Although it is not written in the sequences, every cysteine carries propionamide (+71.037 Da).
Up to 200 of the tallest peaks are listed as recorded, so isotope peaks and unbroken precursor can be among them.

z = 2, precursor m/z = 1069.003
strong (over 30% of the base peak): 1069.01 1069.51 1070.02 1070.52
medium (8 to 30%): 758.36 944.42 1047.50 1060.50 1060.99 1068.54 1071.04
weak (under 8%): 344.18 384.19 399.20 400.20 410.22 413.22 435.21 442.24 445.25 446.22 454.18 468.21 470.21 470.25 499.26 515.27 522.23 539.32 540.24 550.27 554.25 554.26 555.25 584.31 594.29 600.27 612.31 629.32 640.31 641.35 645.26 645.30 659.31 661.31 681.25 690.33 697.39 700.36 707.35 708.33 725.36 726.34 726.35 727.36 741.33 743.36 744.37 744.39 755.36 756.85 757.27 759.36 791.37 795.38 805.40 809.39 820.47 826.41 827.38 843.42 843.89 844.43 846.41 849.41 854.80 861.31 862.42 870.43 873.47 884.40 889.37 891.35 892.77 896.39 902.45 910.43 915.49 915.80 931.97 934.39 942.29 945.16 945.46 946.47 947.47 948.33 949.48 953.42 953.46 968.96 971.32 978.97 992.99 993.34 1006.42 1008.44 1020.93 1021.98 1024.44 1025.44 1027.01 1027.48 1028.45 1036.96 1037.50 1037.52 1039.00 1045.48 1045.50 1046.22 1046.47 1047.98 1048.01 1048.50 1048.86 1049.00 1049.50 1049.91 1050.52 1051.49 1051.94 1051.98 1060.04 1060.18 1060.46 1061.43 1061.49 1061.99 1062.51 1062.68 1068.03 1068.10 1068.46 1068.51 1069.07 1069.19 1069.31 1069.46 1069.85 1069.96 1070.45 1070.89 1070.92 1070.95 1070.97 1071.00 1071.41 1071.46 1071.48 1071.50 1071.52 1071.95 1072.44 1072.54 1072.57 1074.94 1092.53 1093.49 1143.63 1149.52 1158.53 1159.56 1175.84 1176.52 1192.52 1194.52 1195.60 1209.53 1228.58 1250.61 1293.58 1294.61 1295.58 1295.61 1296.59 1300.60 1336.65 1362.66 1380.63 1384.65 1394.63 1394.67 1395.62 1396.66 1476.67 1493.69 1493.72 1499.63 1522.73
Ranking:
#1 GPSR[+0.9840]ASSVTTFTGEPNTCPR, 75%
#2 another sequence or form, 25%
Peak assignments: 446.22 = y3; 661.31 = y5; 758.36 = y6; 944.42 = y8; 1045.48 = y9; 1192.52 = y10; 1293.58 = y11; 1394.63 = y12; 1493.69 = y13; 399.20 = b4; 743.36 = b8; 844.43 = b9; 945.46 = b10; 1092.53 = b11; 1250.61 = b13; 690.33 = b14²⁺; 1476.67 = b15; 846.41 = b17²⁺; 741.33 = y6-NH3; 1028.45 = y9-NH3; 540.24 = b6-NH3; 725.36 = b8-H2O; 726.35 = b8-NH3; 826.41 = b9-H2O; 827.38 = b9-NH3; 1060.50 = parent-NH3²⁺; 1069.01 = parent²⁺; 413.22 = int(PSR[+0.9840]A); 744.37 = b8 iso1; 759.36 = y6 iso1; 1060.99 = parent-NH3²⁺ iso1; 1061.49 = parent-NH3²⁺ iso2; 1061.99 = parent-NH3²⁺ iso3; 1395.62 = y12 iso1

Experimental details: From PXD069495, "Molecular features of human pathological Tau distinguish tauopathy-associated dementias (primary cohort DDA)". This one is from Homo sapiens. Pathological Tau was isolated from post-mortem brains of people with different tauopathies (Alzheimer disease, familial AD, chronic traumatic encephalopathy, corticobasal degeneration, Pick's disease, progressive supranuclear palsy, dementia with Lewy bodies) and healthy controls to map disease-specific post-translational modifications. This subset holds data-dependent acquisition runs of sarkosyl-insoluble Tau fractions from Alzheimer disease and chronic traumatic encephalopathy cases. Sample conditions: material: cerebral cortex; clinical group: Alzheimer disease; extract: sarkosyl-insoluble fraction. The proteins underwent trypsin digestion. MS instrument: timsTOF Pro.